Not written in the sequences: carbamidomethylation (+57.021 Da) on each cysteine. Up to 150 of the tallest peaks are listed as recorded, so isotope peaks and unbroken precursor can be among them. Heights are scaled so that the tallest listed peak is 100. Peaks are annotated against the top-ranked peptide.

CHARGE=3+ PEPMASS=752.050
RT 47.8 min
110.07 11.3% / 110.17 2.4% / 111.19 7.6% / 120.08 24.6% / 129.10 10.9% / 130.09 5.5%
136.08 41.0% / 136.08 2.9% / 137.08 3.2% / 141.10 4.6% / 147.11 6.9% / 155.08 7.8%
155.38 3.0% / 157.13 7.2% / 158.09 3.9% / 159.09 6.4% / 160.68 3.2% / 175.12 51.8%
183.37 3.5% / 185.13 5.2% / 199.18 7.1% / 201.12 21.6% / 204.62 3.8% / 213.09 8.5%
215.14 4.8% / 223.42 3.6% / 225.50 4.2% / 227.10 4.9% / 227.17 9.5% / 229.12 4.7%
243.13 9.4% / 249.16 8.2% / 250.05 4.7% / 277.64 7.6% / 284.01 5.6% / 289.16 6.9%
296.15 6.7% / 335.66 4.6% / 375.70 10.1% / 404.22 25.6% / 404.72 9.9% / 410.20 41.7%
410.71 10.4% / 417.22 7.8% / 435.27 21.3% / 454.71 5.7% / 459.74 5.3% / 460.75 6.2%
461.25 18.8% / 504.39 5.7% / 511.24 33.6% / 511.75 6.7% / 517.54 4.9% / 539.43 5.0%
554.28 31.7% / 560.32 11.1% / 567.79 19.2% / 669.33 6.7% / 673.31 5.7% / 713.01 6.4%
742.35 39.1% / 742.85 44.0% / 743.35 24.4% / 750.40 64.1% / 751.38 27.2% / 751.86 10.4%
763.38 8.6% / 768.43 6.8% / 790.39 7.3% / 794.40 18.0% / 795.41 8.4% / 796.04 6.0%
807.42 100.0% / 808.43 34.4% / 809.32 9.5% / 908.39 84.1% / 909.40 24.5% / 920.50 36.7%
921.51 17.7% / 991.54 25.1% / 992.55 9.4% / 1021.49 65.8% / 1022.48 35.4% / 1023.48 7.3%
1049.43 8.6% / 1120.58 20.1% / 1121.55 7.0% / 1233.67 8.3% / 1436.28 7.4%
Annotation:
175.12 y1
289.16 y2
417.22 y3
554.28 y4
277.64 y4^2
750.40 y6
375.70 y6^2
807.42 y7
404.22 y7^2
920.50 y8
460.75 y8^2
991.54 y9
1120.58 y10
1233.67 y11
809.32 b8
908.39 b9
1021.49 b10
158.09 y1-17
790.39 y7-17
155.08 internal GP
157.13 internal AI-28
185.13 internal AI
199.18 internal LL-28
213.09 internal PD
215.14 internal LE-28
227.17 internal LL
243.13 internal LE
110.07 imm H
404.72 y7^2 iso1
808.43 y7 iso1
909.40 b9 iso1
921.51 y8 iso1
1022.48 b10 iso1
1023.48 b10 iso2
Likeliest peptide: PPDPDESAVLLEAIGPVHQNR (0.98)
Calculated mass: 2253.1390 Da | From protein: Phostensin (PPP1R18, Q6NYC8) | Protein positions: 69-89 | Taxon: Homo sapiens | Observed mass: 2253.128 Da | Order not shown by the fragments: P1-A8, P16-V17

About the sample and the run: The sample was obtained from Homo sapiens. Tandem mass spectra were obtained by HCD.